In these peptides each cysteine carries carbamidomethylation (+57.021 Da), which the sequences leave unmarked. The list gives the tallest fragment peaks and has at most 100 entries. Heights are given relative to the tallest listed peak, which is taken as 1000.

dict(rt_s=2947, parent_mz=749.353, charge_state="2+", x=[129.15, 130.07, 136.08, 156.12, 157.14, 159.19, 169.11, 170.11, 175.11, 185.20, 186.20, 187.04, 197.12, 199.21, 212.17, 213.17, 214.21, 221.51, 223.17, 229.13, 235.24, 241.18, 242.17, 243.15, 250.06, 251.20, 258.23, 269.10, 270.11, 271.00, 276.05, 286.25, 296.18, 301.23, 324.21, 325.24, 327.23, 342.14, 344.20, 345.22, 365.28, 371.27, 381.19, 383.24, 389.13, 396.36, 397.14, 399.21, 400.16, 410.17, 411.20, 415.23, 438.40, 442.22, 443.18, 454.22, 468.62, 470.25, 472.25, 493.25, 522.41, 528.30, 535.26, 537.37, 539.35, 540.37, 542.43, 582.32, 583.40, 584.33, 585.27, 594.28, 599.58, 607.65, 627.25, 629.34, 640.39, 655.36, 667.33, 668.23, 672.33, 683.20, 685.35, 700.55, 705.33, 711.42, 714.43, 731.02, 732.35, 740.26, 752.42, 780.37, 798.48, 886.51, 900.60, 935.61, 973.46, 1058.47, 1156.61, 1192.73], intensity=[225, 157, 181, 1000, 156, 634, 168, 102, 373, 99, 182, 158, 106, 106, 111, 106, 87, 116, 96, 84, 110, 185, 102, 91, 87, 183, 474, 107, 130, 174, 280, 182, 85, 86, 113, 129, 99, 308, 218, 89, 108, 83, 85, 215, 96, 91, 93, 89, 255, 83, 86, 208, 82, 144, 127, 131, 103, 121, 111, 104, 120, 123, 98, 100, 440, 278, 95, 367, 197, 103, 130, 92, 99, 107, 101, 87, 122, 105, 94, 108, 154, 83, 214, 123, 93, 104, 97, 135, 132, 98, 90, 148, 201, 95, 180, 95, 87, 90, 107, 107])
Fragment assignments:
* 156.12 = y1
* 342.14 = y2
* 399.21 = y3
* 470.25 = y4
* 584.33 = y5
* 685.35 = y6
* 798.48 = y7
* 935.61 = y8
* 286.25 = b2
* 400.16 = b3
* 1156.61 = b10
* 324.21 = y2-H2O
* 381.19 = y3-H2O
* 667.33 = y6-H2O
* 780.37 = y7-H2O
* 383.24 = b3-NH3
* 258.23 = a2
* 535.26 = a4
* 672.33 = a5
* 136.08 = imm. Y
Best candidate: WVNYHLTNAGWH
Est. probability: 99%
Theoretical neutral mass: 1496.6949 Da; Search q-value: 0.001; Source protein: Plastin-1 (PLS1, Q14651); Protein positions: 275-286; Protein's organism: Homo sapiens; Peptide ends: one end was not made by the enzyme; Order not shown by the fragments: W1-V2

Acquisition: The biological source of the sample is Homo sapiens. Sample details: run type: fraction series; strain: HCCLM3; material: cultured cells; health: hepatocellular carcinoma; medium: DMEM with 10% fetal bovine serum; extract: whole-cell lysate tryptic peptides, high-pH reversed-phase fractionated; fraction: 6. Proteolysis was carried out with trypsin. Acquisition details: instrument Q Exactive HF, fragmentation HCD. Fragment masses are of low resolution, good to about 0.5 m/z.